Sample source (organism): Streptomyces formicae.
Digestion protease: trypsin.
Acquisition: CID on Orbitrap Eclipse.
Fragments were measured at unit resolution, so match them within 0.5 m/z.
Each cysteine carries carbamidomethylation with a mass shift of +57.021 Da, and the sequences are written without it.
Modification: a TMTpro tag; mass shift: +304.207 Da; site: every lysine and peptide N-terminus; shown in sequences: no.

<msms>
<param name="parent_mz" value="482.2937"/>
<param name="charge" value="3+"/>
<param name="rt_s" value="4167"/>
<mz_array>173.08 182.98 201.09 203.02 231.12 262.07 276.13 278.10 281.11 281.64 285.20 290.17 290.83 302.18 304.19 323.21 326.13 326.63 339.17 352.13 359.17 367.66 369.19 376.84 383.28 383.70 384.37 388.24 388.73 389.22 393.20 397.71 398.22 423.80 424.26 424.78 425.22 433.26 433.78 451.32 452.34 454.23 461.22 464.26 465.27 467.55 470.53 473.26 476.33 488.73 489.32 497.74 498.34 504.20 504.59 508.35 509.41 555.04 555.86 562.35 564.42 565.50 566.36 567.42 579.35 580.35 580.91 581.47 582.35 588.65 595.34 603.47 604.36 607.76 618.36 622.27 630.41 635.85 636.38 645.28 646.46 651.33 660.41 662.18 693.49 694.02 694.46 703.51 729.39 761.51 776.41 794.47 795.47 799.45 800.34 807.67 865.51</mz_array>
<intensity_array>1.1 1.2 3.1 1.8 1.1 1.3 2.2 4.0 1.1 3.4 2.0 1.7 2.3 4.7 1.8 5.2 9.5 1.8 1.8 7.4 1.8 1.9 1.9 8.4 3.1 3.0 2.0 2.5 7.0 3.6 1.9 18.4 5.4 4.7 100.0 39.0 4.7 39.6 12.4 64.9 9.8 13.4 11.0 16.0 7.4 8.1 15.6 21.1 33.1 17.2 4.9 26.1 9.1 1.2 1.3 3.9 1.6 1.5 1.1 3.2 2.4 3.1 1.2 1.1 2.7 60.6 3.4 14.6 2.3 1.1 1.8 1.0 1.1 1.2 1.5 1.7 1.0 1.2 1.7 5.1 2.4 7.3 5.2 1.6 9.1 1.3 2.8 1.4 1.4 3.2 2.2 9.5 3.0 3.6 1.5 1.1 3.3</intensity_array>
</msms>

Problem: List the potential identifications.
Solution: FLGATAEK (99%)

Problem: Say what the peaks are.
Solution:
326.13 → y3++
376.84 → y4++
397.71 → b5++
424.26 → a1
433.26 → b6++ or y1-H2O
451.32 → y1
476.33 → precursor-H2O+++
497.74 → b7++ or y7++
562.35 → y2-H2O
565.50 → b2
566.36 → b2 M+1
580.35 → y2
651.33 → y3
693.49 → b4
794.47 → b5
795.47 → b5 M+1
865.51 → b6